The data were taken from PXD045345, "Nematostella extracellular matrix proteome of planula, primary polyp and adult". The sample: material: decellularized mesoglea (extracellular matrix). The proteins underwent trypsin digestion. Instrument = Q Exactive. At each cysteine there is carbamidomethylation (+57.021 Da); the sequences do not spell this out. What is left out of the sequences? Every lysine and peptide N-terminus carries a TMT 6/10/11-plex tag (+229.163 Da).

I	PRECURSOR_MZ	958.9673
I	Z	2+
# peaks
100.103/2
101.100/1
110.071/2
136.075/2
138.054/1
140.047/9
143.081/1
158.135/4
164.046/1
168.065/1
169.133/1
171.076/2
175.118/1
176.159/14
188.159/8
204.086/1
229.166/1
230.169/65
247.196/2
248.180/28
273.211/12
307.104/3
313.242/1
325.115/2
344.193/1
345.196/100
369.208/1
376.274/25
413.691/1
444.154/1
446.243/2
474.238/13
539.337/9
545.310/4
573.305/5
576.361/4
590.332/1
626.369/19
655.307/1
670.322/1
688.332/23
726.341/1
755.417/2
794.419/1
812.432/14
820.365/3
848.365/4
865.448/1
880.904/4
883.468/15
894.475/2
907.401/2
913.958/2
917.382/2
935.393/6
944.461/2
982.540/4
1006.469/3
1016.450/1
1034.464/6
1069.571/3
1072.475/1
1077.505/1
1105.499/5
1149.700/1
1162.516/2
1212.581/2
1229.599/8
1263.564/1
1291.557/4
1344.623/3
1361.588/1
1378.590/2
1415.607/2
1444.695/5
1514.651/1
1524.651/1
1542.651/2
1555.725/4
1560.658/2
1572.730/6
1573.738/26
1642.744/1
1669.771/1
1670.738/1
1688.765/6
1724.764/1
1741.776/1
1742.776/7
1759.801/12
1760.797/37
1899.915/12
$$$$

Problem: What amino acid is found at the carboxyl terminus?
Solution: Lysine, written K.

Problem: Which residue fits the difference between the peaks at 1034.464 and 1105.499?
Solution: Gap: 71.035 | Match: alanine (A) | Residue mass: 71.037

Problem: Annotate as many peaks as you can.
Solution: 136.08 imm Y; 230.17 whole tag; 345.20 b1; 376.27 y1; 446.24 a2; 474.24 b2; 539.34 y2; 545.31 a3; 573.31 b3; 626.37 y3; 670.32 b4-H2O; 688.33 b4; 755.42 y4; 794.42 y5-H2O; 812.43 y5; 820.37 a5; 848.37 b5; 883.47 y6; 907.40 a6; 917.38 b6-H2O; 935.39 b6; 982.54 y7; 1006.47 a7; 1016.45 b7-H2O; 1034.46 b7; 1069.57 y8; 1077.51 a8; 1105.50 b8; 1162.52 b9; 1212.58 y9-NH3; 1229.60 y9; 1263.56 a10; 1291.56 b10; 1344.62 y10; 1378.59 b11; 1572.73 y12

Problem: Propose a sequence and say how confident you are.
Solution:
1. N[Deamidated]EVDCSVAGESYK	confident, 99%